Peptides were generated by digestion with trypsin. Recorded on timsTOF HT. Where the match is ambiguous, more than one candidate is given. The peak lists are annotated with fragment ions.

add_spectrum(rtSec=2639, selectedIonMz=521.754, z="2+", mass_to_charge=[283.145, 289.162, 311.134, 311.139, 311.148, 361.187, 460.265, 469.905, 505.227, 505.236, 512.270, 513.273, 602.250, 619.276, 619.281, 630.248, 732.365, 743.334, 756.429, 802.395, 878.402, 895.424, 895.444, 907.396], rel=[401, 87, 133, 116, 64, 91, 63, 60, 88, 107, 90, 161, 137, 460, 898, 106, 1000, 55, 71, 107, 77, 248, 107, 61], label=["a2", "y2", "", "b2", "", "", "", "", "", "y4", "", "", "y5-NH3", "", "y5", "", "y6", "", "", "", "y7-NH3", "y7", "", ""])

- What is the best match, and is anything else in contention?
  1. FYINTDNR (prob. 99%)